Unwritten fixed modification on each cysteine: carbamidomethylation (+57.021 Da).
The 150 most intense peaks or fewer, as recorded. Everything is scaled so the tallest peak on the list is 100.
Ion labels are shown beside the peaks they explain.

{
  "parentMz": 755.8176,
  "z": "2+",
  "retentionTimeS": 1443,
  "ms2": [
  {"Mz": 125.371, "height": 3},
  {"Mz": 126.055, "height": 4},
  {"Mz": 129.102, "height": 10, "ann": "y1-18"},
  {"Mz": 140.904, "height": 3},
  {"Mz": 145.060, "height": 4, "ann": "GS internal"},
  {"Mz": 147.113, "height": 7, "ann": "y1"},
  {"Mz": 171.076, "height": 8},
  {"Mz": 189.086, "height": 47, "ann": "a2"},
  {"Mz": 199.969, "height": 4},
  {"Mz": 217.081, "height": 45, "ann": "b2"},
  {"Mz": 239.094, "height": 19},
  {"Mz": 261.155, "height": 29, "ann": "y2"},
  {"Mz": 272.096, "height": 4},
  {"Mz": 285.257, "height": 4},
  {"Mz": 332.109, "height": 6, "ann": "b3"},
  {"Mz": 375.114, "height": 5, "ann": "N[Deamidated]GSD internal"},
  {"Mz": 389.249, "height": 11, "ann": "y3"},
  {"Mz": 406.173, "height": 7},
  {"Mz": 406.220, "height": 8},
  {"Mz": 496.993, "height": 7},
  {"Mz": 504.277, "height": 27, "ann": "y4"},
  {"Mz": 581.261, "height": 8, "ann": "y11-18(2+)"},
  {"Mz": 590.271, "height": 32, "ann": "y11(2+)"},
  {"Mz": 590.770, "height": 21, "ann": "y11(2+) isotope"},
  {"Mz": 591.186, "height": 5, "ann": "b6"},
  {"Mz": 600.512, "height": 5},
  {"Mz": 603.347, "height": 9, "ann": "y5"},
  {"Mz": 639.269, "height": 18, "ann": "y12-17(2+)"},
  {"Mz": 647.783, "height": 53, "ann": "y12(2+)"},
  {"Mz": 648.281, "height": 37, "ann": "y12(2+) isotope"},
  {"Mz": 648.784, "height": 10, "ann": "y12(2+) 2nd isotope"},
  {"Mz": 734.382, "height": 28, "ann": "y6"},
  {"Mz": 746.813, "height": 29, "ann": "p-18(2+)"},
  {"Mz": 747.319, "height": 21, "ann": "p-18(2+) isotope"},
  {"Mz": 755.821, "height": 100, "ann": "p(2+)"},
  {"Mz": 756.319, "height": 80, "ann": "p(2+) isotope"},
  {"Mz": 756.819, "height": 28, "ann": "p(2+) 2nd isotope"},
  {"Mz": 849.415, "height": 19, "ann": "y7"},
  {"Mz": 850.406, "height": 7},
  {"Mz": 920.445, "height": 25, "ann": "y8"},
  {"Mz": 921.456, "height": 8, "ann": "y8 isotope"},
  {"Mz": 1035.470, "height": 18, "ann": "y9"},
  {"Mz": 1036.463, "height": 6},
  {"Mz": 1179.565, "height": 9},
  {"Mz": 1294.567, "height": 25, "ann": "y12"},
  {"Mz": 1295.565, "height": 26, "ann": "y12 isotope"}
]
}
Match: SEN[Deamidated]GSDADMVDKNK, 99%
PTMs: deamidation on N3; Elemental formula: C58H95N17O28S; Mass error: -3.1 ppm; Explained intensity: 89%; Protein match: Zinc finger matrin-type protein 4 (ZMAT4, Q9H898); Location: 62-75; Organism: Homo sapiens; Order taken from the database: S1-E2, G4-S5

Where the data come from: Origin (species): Homo sapiens. Peptides were generated by digestion with trypsin. Precursor fragmentation: HCD.